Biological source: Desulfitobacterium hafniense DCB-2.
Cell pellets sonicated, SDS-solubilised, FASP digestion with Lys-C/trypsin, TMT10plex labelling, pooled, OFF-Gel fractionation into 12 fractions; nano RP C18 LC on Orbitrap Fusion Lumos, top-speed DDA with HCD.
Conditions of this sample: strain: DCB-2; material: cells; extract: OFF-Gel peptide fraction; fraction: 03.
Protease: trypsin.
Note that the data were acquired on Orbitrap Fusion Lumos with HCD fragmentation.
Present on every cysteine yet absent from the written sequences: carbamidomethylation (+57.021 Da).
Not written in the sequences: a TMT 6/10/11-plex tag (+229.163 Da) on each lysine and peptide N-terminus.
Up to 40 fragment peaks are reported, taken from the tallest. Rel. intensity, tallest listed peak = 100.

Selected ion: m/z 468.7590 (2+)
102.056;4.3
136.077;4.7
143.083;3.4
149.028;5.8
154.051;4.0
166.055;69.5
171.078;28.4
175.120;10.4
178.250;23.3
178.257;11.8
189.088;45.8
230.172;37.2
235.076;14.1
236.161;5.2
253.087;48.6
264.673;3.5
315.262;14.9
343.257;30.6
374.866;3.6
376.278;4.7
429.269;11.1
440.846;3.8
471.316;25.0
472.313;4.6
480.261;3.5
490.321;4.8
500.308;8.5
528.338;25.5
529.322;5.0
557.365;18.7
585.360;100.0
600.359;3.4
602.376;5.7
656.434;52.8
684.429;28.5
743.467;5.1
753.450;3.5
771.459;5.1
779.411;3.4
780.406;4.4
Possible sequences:
#1 LQGGVSM(+15.99) (prob. 99%)
Mods: oxidation on M7; Molecular formula: C36[13C]4H70N9[15N]O13S; Calculated mass: 935.4949 Da; Error: +9.1 ppm; Matched intensity: 76%; Backbone bonds with an ion: 6 of 6; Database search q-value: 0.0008; From protein: Glycolate oxidase iron-sulfur subunit (Dhaf_4384, B8FVI7); Location: 388-394; Residues the ladder does not order: none
Ions assigned: y1 166.055 | y2 253.087 | b1 343.257 | b2 471.316 | b3 528.338 | b4 585.360 | b5 684.429 | b6 771.459 | y1-CH4SO 102.056 | y2-CH4SO 189.088 | y2-H2O 235.076 | b6-H2O 753.450 | a1 315.262 | a4 557.365 | a5 656.434 | a6 743.467 | whole tag 230.172